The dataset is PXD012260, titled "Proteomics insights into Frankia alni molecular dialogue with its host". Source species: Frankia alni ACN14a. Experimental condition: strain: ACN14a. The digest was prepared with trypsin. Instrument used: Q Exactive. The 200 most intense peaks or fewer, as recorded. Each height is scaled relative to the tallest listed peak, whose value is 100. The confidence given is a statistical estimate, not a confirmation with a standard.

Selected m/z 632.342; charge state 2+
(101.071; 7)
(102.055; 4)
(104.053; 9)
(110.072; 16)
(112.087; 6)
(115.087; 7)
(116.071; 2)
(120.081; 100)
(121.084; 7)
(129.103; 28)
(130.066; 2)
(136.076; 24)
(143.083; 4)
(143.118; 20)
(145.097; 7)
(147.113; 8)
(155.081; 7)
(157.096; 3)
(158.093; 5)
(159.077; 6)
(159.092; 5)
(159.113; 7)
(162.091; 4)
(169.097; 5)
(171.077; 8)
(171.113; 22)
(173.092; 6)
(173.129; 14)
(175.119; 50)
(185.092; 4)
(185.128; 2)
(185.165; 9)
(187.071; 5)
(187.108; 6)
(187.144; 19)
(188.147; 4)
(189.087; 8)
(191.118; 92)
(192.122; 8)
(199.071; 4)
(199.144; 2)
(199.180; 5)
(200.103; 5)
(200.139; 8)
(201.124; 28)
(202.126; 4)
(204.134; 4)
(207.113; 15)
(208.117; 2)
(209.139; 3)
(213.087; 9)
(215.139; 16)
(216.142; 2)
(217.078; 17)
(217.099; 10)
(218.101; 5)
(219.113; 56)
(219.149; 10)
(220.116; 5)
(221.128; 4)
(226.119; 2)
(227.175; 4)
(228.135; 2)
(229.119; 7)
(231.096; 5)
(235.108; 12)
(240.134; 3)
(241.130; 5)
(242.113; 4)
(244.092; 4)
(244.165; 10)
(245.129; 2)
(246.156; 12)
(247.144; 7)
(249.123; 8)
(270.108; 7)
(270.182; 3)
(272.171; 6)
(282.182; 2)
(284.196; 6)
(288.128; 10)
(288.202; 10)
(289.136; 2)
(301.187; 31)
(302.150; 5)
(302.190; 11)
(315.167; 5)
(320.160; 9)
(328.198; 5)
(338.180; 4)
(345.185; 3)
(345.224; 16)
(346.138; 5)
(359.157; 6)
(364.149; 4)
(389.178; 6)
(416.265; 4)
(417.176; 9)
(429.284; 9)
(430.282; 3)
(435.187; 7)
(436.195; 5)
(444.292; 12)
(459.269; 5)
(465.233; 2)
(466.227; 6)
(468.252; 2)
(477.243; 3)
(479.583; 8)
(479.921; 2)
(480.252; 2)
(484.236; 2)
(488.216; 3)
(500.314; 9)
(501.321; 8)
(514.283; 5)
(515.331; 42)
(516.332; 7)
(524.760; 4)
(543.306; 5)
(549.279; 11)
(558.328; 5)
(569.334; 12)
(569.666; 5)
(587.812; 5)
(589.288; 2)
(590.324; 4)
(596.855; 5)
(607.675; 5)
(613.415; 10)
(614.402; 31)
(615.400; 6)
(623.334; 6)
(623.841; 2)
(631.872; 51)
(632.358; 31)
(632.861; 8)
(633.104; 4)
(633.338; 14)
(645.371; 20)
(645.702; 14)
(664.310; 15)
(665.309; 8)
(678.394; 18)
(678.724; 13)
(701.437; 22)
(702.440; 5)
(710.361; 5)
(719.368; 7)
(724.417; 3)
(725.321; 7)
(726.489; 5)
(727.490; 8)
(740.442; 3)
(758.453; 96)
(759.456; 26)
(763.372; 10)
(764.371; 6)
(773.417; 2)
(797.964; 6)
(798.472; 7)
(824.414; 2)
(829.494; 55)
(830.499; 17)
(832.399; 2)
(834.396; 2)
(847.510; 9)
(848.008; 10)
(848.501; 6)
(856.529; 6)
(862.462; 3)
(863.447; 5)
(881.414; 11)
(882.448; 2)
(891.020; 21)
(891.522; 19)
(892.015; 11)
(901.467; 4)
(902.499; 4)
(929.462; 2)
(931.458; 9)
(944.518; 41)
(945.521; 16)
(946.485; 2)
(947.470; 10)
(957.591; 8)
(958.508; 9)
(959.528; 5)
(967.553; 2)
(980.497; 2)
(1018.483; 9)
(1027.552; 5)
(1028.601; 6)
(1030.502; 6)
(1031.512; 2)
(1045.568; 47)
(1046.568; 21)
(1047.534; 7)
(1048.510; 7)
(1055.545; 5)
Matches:
* AFTDAGSVAVVAR (90%)
Modified residues: none
Calculated monoisotopic mass: 1262.6619 Da
Matched intensity: 46%
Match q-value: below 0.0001
From protein: Alcohol dehydrogenase, zinc-dependent (FRAAL3758, Q0RJB1)
Species: Frankia alni
Precursor neutral mass: 1262.669 Da
Fragment annotation: immonium F (120.081) | y(8) (758.453) | a(2) (191.118) | b(2) (219.113) | y(9) (829.494) | y(1) (175.119) | y(11) (1045.568) | y(5) (515.331) | y(10) (944.518) | y(6) (614.402) | y(8) isotope (759.456) | y(7) (701.437) | int(VA) (171.113) | y(11) isotope (1046.568) | int(VA-CO) (143.118) | y(9) isotope (830.499) | y(10) isotope (945.521) | y(3) (345.224) | y(4) (444.292) | y(2) (246.156) | b(3) (320.160) | b(4)-H2O (417.176) | a(2) isotope (192.122) | int(FT) (249.123) | int(SV-CO) (159.113) | y(5) isotope (516.332) | b(4) (435.187) | immonium F isotope (121.084) | y(6) isotope (615.400) | parent-H2O^2 (623.334) | int(DA-CO) (159.077) | int(SV) (187.108) | immonium R-NH3 (112.087) | int(FTD-H2O) (346.138) | y(3)-NH3 (328.198) | b(2) isotope (220.116) | y(11)-H2O (1027.552) | int(AGSV) (315.167) | y(1)-NH3 (158.093) | b(3)-H2O (302.150) | int(SV-H2O) (169.097) | y(12)-H2O^2 (587.812) | y(11)-H2O^2 (514.283) | int(DA) (187.071) | y(7) isotope (702.440) | int(DAG) (244.092) | int(FTD) (364.149) | int(FT-CO) (221.128) | int(VAV) (270.182) | b(5)-H2O (488.216) | y(8)-H2O (740.442) | parent-H2O^2 isotope (623.841) | int(VV) (199.144)
Likely also present: VFSPDELTSNR [z=2] - b(2) (247.144) | y(4) (477.243) | y(5) (590.324) | y(6) (719.368) | y(7) (834.396) | y(9) (1018.483)